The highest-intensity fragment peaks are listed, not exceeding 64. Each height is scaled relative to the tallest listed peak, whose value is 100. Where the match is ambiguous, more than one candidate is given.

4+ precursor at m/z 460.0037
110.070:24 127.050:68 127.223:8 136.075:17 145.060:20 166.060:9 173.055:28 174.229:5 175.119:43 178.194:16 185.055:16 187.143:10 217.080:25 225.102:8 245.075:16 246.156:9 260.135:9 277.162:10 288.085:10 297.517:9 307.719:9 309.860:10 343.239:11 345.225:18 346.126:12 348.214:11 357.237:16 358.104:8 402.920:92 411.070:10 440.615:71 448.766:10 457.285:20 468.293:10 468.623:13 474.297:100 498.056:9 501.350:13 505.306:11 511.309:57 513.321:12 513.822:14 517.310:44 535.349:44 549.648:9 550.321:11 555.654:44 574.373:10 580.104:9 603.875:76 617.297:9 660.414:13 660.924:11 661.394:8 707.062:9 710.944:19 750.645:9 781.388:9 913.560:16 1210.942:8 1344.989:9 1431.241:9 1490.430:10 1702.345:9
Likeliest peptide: GDDETLHK[+28.0313]NNALK[+28.0313]VAR
Posterior probability: 90%
Elemental formula: C78H133N25O26
Monoisotopic mass: 1835.9854 Da
Intensity explained: 62%
Bond coverage: 13 of 15
Protein match: Myosin-10 (Myh10, Q61879)
Position in protein: 1099-1114
Taxon: Mus musculus
Observed mass: 1835.986 Da
Stretches of unproven order: G1-D2
Fragment assignments: imm. H 110.070 | a2 145.060 | b2 173.055 | y1 175.119 | int(DE-28) 217.080 | int(DE) 245.075 | y2 246.156 | b3 288.085 | y5(2+) 307.719 | y6(2+) 343.239 | y3 345.225 | int(DET) 346.126 | y9(3+) 357.237 | y10(3+) 402.920 | y11(3+) 440.615 | y8-17(2+) 448.766 | y8(2+) 457.285 | y12(3+) 474.297 | y4 501.350 | y13(3+) 517.310 | y9(2+) 535.349 | y14(3+) 555.654 | y10(2+) 603.875 | y11(2+) 660.414 | y12(2+) 710.944 | y8 913.560

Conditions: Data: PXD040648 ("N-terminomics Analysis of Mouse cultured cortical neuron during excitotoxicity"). Sample from Mus musculus. The study asks which neuronal proteins are proteolytically processed during glutamate-induced excitotoxicity, using N-terminomics (TAILS) on cultured mouse cortical neurons. Untreated neurons and neurons treated with 100 µM glutamate, with or without 20 µM calpeptin, for 30 or 240 min were differentially dimethyl-labelled and combined 1:1, in three biological replicates. These runs appear to be fractions of a calpeptin plus glutamate, 240 min, replicate 3 mix. The sample: strain: C57BL/6; material: primary cortical neurons (embryonic, 7 days in vitro); medium: neurobasal medium with B27; extract: N-terminal peptide enrichment (TAILS); fraction: fraction 1. Enzymatic digestion was performed using trypsin. Mass spectrometer LTQ Orbitrap, fragmentation HCD.